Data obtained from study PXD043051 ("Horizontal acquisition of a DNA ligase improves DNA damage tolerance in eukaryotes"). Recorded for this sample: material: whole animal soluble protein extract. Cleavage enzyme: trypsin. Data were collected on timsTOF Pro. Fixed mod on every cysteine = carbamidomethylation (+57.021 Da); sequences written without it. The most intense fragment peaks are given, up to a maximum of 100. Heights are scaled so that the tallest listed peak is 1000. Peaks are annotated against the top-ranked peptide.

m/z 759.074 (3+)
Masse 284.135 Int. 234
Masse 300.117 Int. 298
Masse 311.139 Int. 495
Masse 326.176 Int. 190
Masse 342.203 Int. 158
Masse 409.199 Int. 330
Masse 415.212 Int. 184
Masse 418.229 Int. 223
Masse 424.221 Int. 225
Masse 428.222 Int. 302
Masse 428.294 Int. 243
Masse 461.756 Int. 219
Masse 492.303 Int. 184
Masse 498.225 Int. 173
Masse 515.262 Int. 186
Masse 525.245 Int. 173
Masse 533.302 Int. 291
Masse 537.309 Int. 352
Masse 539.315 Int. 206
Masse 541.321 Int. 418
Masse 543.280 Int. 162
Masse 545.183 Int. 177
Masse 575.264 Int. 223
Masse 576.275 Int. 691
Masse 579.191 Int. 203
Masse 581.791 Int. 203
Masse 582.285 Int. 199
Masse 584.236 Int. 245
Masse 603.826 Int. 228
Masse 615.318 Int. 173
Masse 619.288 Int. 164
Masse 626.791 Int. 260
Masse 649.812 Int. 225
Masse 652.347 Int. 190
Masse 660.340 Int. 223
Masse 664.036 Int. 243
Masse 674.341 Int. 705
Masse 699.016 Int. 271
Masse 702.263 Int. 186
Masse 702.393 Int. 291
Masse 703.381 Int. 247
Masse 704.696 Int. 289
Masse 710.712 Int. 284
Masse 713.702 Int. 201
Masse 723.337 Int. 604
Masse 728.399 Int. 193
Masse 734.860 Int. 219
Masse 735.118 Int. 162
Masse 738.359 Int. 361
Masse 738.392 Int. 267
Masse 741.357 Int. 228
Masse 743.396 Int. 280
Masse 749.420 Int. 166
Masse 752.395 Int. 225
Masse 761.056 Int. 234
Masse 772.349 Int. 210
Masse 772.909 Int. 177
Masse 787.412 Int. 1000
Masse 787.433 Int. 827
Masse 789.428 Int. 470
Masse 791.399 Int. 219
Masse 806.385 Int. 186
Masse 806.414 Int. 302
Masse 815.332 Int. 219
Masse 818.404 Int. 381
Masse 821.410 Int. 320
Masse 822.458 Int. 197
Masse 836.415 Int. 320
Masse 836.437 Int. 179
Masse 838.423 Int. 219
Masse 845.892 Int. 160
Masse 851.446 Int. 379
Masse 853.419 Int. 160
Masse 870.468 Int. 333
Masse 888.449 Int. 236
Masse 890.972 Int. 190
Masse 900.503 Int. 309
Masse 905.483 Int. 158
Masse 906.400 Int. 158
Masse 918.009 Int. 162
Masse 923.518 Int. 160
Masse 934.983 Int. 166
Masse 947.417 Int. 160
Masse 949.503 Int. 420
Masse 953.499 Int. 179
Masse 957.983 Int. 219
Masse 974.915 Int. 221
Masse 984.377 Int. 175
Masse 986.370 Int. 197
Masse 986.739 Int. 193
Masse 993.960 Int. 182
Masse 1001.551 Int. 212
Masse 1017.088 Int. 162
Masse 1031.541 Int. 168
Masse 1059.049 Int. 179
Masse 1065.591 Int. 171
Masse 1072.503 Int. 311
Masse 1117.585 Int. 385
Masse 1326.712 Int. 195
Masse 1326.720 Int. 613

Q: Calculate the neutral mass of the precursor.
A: 2274.200 Da, calculated as (m/z − 1.00728) × 3.

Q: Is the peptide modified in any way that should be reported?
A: None to report.

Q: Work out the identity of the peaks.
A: 575.264 = y5; 674.341 = y6; 787.412 = y7; 900.503 = y8; 1001.551 = y9; 1326.712 = y12; 311.139 = b2; 424.221 = b3; 537.309 = b4; 836.415 = b7; 949.503 = b8; 818.404 = b7-H2O

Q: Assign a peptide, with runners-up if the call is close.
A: YFILPDSLPLDTLLVDDTPK (prob. 0.99)

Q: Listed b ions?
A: b2, b3, b4, b7 and b8.

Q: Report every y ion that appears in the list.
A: y5, y6, y7, y8, y9 and y12.